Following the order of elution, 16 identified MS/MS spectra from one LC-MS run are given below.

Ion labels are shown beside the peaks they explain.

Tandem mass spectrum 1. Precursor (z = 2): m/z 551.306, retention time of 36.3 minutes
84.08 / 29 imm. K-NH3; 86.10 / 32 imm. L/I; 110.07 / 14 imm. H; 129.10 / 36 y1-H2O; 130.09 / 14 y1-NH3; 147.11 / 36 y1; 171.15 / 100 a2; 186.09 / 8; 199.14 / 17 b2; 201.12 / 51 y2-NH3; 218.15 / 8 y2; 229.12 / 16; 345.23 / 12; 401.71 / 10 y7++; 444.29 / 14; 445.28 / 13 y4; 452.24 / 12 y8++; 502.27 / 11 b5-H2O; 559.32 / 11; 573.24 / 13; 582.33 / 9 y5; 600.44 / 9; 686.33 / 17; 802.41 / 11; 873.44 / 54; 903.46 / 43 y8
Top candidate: VVTGYHNIAK
Probability correct: 0.99
Intensity explained: 72%
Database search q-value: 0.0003

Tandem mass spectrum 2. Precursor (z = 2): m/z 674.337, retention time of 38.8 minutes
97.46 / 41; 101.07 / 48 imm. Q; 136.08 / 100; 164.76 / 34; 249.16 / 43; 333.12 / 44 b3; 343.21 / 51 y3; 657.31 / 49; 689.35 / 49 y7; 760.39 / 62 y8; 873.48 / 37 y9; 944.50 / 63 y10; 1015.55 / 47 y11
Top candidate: GM[Oxidation]QAALASTSAPAR
Probability correct: 0.90
Intensity explained: 60%
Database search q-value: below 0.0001

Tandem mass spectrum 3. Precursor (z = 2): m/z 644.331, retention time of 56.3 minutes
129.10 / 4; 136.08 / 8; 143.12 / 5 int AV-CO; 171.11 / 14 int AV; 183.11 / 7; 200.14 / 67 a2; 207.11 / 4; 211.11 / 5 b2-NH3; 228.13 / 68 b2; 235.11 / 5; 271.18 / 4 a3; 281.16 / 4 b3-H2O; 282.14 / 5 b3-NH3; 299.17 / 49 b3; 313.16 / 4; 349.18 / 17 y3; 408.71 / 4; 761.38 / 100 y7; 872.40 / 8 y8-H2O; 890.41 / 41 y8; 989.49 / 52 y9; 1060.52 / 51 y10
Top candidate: NLAVEPVTDSSR
Probability correct: 0.90
Intensity explained: 93%
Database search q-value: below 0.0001

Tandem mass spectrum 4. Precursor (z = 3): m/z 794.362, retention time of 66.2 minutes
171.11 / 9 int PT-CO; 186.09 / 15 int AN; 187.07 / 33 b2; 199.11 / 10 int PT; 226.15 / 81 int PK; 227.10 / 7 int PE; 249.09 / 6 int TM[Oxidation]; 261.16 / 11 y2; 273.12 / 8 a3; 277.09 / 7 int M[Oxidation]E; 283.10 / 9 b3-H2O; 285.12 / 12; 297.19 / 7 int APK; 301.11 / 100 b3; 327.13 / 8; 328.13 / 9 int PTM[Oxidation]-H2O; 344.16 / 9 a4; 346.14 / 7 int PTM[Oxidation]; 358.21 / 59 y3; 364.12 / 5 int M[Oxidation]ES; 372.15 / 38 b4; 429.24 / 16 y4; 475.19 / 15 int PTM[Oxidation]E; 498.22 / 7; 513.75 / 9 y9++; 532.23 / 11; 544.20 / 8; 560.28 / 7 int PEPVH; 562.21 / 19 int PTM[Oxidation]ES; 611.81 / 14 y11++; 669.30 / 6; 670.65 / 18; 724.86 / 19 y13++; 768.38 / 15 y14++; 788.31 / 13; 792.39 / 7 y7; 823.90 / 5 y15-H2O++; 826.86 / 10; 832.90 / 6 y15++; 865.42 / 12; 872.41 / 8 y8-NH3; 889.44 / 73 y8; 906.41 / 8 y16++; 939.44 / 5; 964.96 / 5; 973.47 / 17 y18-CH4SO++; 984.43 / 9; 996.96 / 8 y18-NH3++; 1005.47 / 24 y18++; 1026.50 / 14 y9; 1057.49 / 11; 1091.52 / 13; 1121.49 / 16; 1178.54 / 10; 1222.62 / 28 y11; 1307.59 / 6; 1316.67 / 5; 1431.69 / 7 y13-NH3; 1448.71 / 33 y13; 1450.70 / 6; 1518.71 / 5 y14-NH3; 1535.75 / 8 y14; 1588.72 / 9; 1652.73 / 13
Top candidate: DANAPTM[Oxidation]ESPEPVHPSFEAPKN
Probability correct: 0.99
Intensity explained: 79%
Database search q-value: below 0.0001

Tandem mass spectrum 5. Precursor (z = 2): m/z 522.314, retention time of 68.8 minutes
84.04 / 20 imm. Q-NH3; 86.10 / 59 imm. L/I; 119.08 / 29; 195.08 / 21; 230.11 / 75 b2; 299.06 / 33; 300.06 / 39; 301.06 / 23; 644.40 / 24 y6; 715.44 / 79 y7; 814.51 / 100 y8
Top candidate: TQVATLIAAR
Probability correct: 0.90
Intensity explained: 71%
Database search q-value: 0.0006

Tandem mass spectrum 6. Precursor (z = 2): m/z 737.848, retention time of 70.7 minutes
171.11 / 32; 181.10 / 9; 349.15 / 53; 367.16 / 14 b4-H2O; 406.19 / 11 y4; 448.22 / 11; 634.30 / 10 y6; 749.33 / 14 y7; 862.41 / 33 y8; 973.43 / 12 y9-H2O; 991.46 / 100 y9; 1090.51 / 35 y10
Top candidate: EGPTVELDVESGDK
Probability correct: 0.90
Intensity explained: 69%
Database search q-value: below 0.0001

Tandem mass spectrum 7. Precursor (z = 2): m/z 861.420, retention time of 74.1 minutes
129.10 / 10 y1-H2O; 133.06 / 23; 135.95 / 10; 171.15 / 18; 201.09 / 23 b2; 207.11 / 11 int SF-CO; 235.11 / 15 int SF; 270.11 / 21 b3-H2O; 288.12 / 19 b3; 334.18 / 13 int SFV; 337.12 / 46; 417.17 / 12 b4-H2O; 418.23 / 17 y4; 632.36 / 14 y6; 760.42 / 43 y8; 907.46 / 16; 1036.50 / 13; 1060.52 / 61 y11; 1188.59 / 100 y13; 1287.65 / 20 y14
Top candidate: AESFVGAGNEGATLAEAK
Probability correct: 0.90
Intensity explained: 75%
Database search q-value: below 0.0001

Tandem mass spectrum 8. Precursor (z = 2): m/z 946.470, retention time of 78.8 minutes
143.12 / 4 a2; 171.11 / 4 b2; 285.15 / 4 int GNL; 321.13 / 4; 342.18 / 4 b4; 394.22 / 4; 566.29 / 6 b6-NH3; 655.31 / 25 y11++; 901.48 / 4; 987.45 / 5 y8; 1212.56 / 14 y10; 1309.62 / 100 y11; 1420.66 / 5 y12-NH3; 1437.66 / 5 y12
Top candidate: AVGNLQPPQAAEYYSQR
Probability correct: 0.90
Intensity explained: 94%
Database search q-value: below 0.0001

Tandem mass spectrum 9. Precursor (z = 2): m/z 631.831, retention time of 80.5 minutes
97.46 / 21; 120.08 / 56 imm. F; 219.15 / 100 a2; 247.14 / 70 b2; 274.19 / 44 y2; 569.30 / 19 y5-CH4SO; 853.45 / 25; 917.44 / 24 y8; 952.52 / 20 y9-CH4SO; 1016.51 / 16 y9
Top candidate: VFVGNLPM[Oxidation]DVR
Probability correct: 0.90
Intensity explained: 88%
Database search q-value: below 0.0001

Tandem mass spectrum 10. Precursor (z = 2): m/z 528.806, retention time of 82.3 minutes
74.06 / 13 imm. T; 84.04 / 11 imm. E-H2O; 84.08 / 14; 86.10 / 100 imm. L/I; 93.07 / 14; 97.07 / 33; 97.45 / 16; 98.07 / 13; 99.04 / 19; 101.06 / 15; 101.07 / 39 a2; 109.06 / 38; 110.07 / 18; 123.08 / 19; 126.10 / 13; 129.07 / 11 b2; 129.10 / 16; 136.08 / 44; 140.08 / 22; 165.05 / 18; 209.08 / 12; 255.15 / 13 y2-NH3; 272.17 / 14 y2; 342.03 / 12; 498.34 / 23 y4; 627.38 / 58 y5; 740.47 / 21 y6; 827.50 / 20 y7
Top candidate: GATSLEILPR
Probability correct: 0.99
Intensity explained: 49%
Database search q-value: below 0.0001

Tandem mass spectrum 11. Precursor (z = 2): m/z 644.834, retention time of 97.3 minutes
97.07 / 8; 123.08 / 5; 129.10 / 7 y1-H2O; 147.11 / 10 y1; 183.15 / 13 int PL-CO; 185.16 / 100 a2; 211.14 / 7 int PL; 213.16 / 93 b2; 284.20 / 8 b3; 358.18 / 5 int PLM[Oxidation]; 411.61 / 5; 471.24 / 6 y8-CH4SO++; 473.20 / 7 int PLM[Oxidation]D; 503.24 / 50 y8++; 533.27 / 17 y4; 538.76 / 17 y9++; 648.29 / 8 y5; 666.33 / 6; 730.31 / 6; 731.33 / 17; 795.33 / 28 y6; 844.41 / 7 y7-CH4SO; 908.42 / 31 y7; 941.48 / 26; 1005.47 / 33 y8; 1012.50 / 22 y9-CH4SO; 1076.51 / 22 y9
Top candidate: LVAPLM[Oxidation]DWAEK
Probability correct: 0.99
Intensity explained: 87%
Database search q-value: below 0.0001

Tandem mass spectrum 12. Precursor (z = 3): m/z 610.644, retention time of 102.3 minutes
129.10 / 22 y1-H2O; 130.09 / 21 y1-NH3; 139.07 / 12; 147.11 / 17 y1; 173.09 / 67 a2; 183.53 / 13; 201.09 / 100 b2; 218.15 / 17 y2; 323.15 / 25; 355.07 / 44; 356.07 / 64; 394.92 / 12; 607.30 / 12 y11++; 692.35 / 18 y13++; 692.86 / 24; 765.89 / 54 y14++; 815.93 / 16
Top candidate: AEVFGIPRPDWADSAAK
Probability correct: 0.90
Intensity explained: 61%
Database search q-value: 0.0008

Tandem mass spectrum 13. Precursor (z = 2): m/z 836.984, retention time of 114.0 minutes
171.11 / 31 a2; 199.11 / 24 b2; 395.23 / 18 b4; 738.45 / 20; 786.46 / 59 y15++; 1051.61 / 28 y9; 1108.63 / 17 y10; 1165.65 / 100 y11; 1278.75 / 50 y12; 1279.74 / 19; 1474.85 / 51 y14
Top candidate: TPPVLGGPEPEVLLVR
Probability correct: 0.90
Intensity explained: 91%
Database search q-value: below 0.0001

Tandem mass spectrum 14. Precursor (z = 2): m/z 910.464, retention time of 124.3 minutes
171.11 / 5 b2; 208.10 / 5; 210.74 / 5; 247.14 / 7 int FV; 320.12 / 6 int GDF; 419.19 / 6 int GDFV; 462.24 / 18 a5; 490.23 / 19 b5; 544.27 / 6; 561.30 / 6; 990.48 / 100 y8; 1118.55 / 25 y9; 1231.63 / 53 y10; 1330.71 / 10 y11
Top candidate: VAGDFVLQPEEEFLAR
Probability correct: 0.90
Intensity explained: 92%
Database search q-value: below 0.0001

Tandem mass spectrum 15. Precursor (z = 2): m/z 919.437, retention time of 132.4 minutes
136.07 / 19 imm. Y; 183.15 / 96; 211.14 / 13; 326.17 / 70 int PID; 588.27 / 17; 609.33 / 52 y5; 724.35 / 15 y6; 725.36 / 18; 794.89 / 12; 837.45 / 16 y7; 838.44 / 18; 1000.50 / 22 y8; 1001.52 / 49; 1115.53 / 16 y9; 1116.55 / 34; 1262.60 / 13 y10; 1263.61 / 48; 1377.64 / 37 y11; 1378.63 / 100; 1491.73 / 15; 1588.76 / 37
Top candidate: YSPIDFDYLDYSALR
Probability correct: 0.99
Intensity explained: 36%
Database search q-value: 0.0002

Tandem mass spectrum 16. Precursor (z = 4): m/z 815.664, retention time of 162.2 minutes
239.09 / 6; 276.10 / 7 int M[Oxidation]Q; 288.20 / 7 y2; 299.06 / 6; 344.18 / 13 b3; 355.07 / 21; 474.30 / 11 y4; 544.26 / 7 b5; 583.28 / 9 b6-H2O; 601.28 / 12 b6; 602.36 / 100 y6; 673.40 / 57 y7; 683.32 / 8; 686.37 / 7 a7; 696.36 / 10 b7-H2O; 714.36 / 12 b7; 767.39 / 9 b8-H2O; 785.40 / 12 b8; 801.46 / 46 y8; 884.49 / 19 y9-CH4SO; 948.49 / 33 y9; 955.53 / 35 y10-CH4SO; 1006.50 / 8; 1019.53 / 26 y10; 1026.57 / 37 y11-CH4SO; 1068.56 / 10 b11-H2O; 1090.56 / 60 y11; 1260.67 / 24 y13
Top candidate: TLEAEGIATSLYM[Oxidation]VFSAAQGIAAM[Oxidation]QAGASVIR
Probability correct: 0.90
Intensity explained: 92%
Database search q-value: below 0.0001

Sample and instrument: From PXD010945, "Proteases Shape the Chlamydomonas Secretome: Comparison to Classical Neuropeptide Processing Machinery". The sample originates from Chlamydomonas reinhardtii. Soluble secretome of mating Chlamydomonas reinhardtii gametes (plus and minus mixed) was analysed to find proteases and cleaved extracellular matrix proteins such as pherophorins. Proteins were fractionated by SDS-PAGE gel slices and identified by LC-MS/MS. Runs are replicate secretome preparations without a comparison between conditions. Sample conditions: material: soluble secretome of mating gametes; extract: SDS-PAGE gel slice, tryptic digest. Proteins were digested with trypsin. Instrument of acquisition: Orbitrap Fusion.